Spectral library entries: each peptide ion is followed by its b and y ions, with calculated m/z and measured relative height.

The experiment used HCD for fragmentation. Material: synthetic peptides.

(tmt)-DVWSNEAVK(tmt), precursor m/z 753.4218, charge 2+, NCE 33
345.197 939 b1
376.276 999 y1
444.266 809 b2
475.344 360 y2
546.381 539 y3
630.345 509 b3
675.424 200 y4
717.377 220 b4
789.467 310 y5
831.420 200 b5
876.499 639 y6
960.462 509 b6
1031.500 509 b7
1062.578 699 y7
1130.568 430 b8
1161.646 350 y8

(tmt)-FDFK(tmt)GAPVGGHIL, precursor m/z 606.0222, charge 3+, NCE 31
245.186 81 y2
382.245 35 y3
492.266 70 b2
496.288 23 y5
498.800 12 b4(2+)
527.310 35 b5(2+)
562.829 244 b6(2+)
611.355 12 b7(2+)
660.889 139 b8(2+)
662.901 35 y11(2+)
689.400 105 b9(2+)
692.409 23 y7
717.911 999 b10(2+)
786.440 256 b11(2+)

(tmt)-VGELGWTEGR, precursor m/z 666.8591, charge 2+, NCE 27
175.119 150 y1
232.140 999 y2
329.239 450 b1
361.183 30 y3
386.260 60 b2
462.231 40 y4
515.303 350 b3
628.387 150 b4
648.310 50 y5
685.408 150 b5
705.331 110 y6
818.416 250 y7
871.488 160 b6
972.535 70 b7
1004.480 270 y9
1101.578 380 b8
1158.599 90 b9

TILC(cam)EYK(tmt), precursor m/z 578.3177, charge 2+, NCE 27
215.139 859 b2
328.223 240 b3
376.276 549 y1
414.710 509 y4(2+)
471.252 739 y5(2+)
488.254 70 b4
527.794 40 y6(2+)
539.339 839 y2
617.296 50 b5
668.382 999 y3
828.412 919 y4
941.496 569 y5

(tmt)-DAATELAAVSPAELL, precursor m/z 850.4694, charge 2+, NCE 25
132.102 30 y1
245.186 70 y2
345.197 10 b1
374.229 40 y3
416.234 30 b2
487.271 250 b3
542.318 599 y5
588.319 30 b4
629.350 649 y6
717.362 110 b5
799.456 30 y8
830.446 190 b6
870.493 10 y9
901.483 340 b7
972.520 500 b8
1071.588 999 b9
1158.620 619 b10
1326.710 20 b12
1455.753 20 b13

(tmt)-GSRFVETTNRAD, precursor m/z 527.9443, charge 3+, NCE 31
134.045 264 y1
181.095 323 y3(2+)
205.082 264 y2
265.666 940 b3(2+)
339.164 59 y6(2+)
339.200 206 b4(2+)
361.183 59 y3
374.224 59 b2
388.734 147 b5(2+)
453.256 999 b6(2+)
475.226 147 y4
503.780 382 b7(2+)
554.303 558 b8(2+)
576.274 382 y5
611.325 441 b9(2+)
677.321 881 y6
806.364 470 y7
905.432 147 y8
1052.501 147 y9

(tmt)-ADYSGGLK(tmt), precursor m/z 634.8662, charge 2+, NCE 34
301.207 375 b1
376.276 479 y1
416.234 999 b2
489.360 83 y2
546.381 104 y3
579.298 270 b3
666.330 125 b4
690.435 291 y5
723.351 104 b5
780.373 125 b6
853.498 583 y6
893.457 166 b7
968.525 229 y7

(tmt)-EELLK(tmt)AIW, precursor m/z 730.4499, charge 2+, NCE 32
205.097 40 y1
318.181 30 y2
359.213 100 b1
488.255 150 b2
536.344 370 b5(2+)
571.863 689 b6(2+)
601.339 140 b3
628.405 999 b7(2+)
714.424 150 b4
746.476 120 y4
859.560 100 y5
972.644 90 y6
1101.687 160 y7

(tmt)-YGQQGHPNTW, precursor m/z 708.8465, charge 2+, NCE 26
306.145 60 y2
393.234 20 b1
420.188 20 y3
450.255 10 b2
450.730 130 b6(2+)
517.241 480 y4
556.278 260 b8(2+)
578.314 50 b3
606.802 180 b9(2+)
654.299 20 y5
706.372 80 b4
711.321 20 y6
763.394 170 b5
839.379 10 y7
900.453 999 b6
1024.459 10 y9

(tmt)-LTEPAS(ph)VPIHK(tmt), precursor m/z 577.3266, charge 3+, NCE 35
257.171 929 y2(2+)
313.713 100 y3(2+)
343.254 110 b1
362.239 689 y4(2+)
376.276 659 y1
411.774 50 y5(2+)
444.302 70 b2
513.335 999 y2
573.345 909 b3
626.419 230 y3
670.397 40 b4
723.471 729 y4
741.434 90 b5

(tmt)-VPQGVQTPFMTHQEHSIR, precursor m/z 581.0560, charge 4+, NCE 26
175.119 60 y1
288.203 20 y2
329.239 110 b1
375.235 20 y3
453.731 20 y7(2+)
461.559 150 y11(3+)
495.242 60 y12(3+)
504.254 20 y8(2+)
512.294 40 y4
537.928 20 y13(3+)
554.350 110 b3
569.775 80 y9(2+)
611.371 749 b4
641.337 30 y5
643.309 90 y10(2+)
691.835 999 y11(2+)
710.440 280 b5
742.359 350 y12(2+)
769.395 30 y6
806.388 350 y13(2+)
838.498 60 b6
884.433 50 y15(2+)
906.454 30 y7
939.546 40 b7
1007.502 40 y8
1382.663 20 y11

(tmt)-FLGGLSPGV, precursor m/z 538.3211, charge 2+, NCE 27
175.108 10 y2
272.160 999 y3
359.193 70 y4
377.239 10 b1
490.323 20 b2
547.344 10 b3
604.366 50 b4
717.450 180 b5
804.482 879 b6
958.556 20 b8

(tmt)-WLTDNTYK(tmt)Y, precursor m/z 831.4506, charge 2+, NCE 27
416.250 679 b1
529.334 509 b2
539.339 260 y2
630.381 190 b3
702.402 220 y3
740.914 889 b8(2+)
745.408 999 b4
803.450 160 y4
859.451 160 b5
917.493 919 y5
960.499 160 b6
1032.520 230 y6
1123.562 130 b7
1133.568 529 y7
1246.652 539 y8

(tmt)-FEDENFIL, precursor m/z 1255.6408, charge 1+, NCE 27
377.239 120 b1
506.281 190 b2
621.308 539 b3
750.351 300 b4
864.394 440 b5
1011.462 929 b6
1124.546 999 b7